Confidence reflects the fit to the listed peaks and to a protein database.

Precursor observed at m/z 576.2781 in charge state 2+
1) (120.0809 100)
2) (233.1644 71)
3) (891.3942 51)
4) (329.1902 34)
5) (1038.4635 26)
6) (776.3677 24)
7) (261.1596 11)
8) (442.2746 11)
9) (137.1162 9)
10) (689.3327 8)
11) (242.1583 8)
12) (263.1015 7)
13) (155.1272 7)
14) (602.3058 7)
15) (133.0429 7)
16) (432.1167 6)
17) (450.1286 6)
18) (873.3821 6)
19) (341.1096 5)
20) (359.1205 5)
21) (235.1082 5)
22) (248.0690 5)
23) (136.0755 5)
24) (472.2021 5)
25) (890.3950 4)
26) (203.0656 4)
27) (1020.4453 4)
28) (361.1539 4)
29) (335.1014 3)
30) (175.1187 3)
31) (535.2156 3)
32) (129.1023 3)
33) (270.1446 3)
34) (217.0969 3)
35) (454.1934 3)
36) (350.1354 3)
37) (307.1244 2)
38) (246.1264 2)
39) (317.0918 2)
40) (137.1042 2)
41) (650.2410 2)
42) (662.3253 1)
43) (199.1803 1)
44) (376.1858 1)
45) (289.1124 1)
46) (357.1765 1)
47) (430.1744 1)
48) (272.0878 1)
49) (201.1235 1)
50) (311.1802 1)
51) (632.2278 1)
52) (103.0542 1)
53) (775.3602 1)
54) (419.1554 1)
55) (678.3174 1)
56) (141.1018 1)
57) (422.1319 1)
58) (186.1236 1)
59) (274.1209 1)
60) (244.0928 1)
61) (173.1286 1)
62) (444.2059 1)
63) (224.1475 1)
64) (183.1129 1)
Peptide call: IFDSSC[Carbamidomethyl]ISSK[Label:13C(6)15N(2)]
Assignment confidence: 99%
Chemical formula: C42[13C]6H78N10[15N]2O18S; Error: -0.3 ppm; Matched intensity: 85%; Bond coverage: 9 of 9; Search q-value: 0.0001; Protein: WD repeat-containing protein 76 (WDR76, Q9H967); Location: 522-531; Organism: Homo sapiens; Order not shown by the fragments: none
Ion assignments: immonium F 120.0809; immonium C(cam) 133.0429; y1-H2O 137.1162; y1 155.1272; int IS-CO 173.1286; int IS-H2O 183.1129; int IS 201.1235; int DS 203.0656; y2-H2O 224.1475; a2 233.1644; int FD-CO 235.1082; y2 242.1583; int C[Carbamidomethyl]I-CO 246.1264; int SC[Carbamidomethyl] 248.0690; b2 261.1596; int FD 263.1015; int C[Carbamidomethyl]I 274.1209; y3-H2O 311.1802; int SSC[Carbamidomethyl]-H2O 317.0918; y3 329.1902; int SSC[Carbamidomethyl] 335.1014; int FDS 350.1354; int SC[Carbamidomethyl]I 361.1539; b3 376.1858; y4 442.2746; int DSSC[Carbamidomethyl] 450.1286; y5 602.3058; y6 689.3327; y7 776.3677; y8-H2O 873.3821; y8 891.3942; y9-H2O 1020.4453; y9 1038.4635

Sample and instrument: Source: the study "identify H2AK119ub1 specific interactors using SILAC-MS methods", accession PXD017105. Species sampled: Homo sapiens. Experimental condition: strain: HEK293T; material: nuclear extract pull-down; extract: mononucleosome pull-down, in-gel digest; bait: H2AK119ub1 mononucleosome and unmodified H2A mononucleosome mixed. Proteins were subjected to digestion with trypsin. MS instrument: Q Exactive | fragmentation: HCD.